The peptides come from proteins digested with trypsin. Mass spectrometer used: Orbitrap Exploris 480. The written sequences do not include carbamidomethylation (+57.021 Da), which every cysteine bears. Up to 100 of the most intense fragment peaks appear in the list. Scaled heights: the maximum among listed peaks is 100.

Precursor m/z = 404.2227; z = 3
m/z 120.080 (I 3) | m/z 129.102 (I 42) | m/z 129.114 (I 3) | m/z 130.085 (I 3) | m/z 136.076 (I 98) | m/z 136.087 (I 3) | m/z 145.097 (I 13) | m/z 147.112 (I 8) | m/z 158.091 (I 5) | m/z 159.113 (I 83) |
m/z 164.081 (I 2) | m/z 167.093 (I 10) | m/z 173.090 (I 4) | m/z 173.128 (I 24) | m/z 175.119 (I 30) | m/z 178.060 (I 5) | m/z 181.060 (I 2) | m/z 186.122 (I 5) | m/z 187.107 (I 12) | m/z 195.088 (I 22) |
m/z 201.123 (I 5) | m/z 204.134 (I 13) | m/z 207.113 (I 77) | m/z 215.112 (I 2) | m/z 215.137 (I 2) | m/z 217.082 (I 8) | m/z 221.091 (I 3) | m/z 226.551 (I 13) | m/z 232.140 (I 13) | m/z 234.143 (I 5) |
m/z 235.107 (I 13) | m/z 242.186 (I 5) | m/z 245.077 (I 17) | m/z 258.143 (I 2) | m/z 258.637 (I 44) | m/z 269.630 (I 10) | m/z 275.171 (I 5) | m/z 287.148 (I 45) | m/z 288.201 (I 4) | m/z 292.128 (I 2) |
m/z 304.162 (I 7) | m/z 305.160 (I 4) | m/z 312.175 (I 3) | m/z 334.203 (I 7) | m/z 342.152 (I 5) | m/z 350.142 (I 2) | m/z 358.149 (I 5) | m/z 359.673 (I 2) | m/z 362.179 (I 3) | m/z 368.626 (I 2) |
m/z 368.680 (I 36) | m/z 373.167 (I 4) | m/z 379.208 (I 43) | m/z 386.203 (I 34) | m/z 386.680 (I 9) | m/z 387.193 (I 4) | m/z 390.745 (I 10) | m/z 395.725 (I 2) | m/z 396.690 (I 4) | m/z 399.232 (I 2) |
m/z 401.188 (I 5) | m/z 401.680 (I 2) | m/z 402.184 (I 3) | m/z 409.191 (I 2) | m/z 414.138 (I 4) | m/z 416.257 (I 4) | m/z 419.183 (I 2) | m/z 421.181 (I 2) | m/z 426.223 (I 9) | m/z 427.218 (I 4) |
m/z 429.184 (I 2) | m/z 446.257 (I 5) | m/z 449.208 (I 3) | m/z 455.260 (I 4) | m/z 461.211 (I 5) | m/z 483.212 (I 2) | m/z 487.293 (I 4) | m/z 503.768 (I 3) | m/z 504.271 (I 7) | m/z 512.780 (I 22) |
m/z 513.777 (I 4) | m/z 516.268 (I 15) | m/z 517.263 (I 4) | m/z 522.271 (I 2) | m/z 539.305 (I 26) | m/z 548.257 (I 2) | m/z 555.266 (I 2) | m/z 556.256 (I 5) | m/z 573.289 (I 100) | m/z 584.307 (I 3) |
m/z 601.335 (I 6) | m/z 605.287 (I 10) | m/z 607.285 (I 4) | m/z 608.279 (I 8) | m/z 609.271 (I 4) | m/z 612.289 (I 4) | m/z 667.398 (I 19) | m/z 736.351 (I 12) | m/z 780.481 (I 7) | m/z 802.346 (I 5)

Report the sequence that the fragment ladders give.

The precursor ion at m/z 404.2227 carries charge 3+, so its neutral mass is 1209.646 Da.

y fragments, read from the C-terminus, starting with one water and one proton (19.018):
y1 175.119: +156.101 = R
y2 312.175: +137.056 = H
y3 426.223: +114.048 = N
y4 539.305: +113.082 = L/I
y5 667.398: +128.093 = K
y6 780.481: +113.083 = L/I
Last y ion to MH+: 430.17 = a gap of unknown composition

These singly charged ions give only part of the sequence: [gap 430.17]LKLNHR. I and L are not distinguished.

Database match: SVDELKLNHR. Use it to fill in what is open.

430.17: SVDE, 430.170 by calculation
Peptide mass: 1209.647 Da (calculated).

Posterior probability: 99%
Fragment ions:
| m/z | ion |
|---|---|
| 129.11 | imm. R |
| 158.09 | y1-NH3 |
| 159.11 | a2 |
| 175.12 | y1 |
| 187.11 | b2 |
| 312.18 | y2 |
| 334.20 | y5 2+ |
| 390.75 | y6 2+ |
| 409.19 | y3-NH3 |
| 426.22 | y3 |
| 446.26 | y7-H2O 2+ |
| 503.77 | y8-H2O 2+ |
| 504.27 | y8-NH3 2+ |
| 512.78 | y8 2+ |
| 522.27 | y4-NH3 |
| 539.31 | y4 |
| 667.40 | y5 |
| 780.48 | y6 |